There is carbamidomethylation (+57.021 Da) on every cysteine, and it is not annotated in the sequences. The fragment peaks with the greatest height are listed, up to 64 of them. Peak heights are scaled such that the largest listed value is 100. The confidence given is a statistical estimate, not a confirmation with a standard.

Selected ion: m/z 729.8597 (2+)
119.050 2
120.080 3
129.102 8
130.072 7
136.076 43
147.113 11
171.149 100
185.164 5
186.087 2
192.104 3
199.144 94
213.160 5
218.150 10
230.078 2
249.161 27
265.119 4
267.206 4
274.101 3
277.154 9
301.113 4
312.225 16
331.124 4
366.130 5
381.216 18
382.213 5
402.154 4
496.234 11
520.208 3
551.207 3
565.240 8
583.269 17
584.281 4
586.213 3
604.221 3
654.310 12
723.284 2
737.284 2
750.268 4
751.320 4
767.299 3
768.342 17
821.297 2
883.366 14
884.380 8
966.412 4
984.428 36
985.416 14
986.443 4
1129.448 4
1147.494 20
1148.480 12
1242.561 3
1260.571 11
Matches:
1) VVLYTDNASDYAK (confidence 0.99)
Formula: C65H99N15O23
Monoisotopic mass: 1457.7038 Da
Cleavages seen: 11 of 12
Source protein: Branched-chain amino acid ABC transporter, amino acid-binding protein (livJ, A0A0H2ZLW7)
Location: 179-191
Order not shown by the fragments: none
Peaks accounted for: y1-H2O (129.102) | Y immonium (136.076) | y1 (147.113) | a2 (171.149) | internal-VL-CO (185.164) | internal-NA (186.087) | b2 (199.144) | internal-VL (213.160) | y2 (218.150) | internal-DN (230.078) | internal-LY-CO (249.161) | internal-YT (265.119) | internal-ASD (274.101) | internal-LY (277.154) | internal-DNA (301.113) | b3 (312.225) | internal-TDN (331.124) | internal-SDY (366.130) | y3 (381.216) | y4 (496.234) | y10-H2O^2 (565.240) | y5 (583.269) | y6 (654.310) | y7-NH3 (751.320) | y7 (768.342) | y8 (883.366) | y9-H2O (966.412) | y9 (984.428) | y10 (1147.494) | y11-H2O (1242.561) | y11 (1260.571)

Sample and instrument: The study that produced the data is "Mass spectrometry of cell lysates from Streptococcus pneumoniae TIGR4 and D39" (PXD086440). Species listed for the study: Streptococcus pneumoniae TIGR4 and Streptococcus pneumoniae D39. Conditions of this sample: strain: TIGR4; genotype: wild type; material: cell lysate; extract: size-exclusion fractions 4-5, >10 kDa, SDS-PAGE band. Cleavage enzyme: trypsin. The mass spectrometer was Q Exactive HF.